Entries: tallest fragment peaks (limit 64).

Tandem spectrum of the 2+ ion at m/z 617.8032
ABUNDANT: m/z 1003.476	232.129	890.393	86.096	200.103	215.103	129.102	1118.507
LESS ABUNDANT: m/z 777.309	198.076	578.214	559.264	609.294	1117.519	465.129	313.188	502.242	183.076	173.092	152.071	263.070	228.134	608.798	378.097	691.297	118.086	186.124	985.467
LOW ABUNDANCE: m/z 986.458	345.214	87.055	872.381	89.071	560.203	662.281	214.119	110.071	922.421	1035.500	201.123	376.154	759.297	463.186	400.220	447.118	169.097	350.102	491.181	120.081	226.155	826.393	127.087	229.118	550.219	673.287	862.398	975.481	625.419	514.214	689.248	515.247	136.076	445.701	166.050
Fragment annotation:
118.086  y1
232.129  y2
345.214  y3
922.421  y8
1035.500  y9
200.103  b2
313.188  b3
400.220  b4
515.247  b5
662.281  b6
777.309  b7
890.393  b8
1003.476  b9
1117.519  b10
214.119  y2-H2O
215.103  y2-NH3
183.076  b2-NH3
759.297  b7-H2O
826.393  b8-CH4SO
872.381  b8-H2O
985.467  b9-H2O
986.458  b9-NH3
862.398  a8
975.481  a9
608.798  precursor-H2O(2+)
609.294  precursor-NH3(2+)
201.123  int(LS)
228.134  int(IN)
229.118  int(DL)
263.070  int(DM(ox))
350.102  int(SDM(ox))
376.154  int(M(ox)DL)
378.097  int(DM(ox)D)
463.186  int(LSDM(ox))
465.129  int(SDM(ox)D)
491.181  int(DM(ox)DL)
86.096  L/I immonium
87.055  N immonium
Possible identities:
1) AQLSDM(ox)DLINV, 99%
PTMs: oxidation on M6 | Formula: C51H87N13O20S | Calculated monoisotopic mass: 1233.5911 Da | Bonds covered: 9 of 10 | Protein's organism: Homo sapiens | Neutral mass: 1233.592 Da

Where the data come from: This one is from Homo sapiens. Recorded for this sample: run type: fraction series; strain: SK-N-MC expressing HLA-A*02:01; material: cells; health: Ewing sarcoma; treatment: interferon gamma; dose: 100 IU/mL; time: 24 h; extract: HLA class I peptides (bb7.2 immunoprecipitation); fraction: 6. Sample preparation did not include digestion with a protease. These are HCD spectra acquired on Orbitrap Fusion.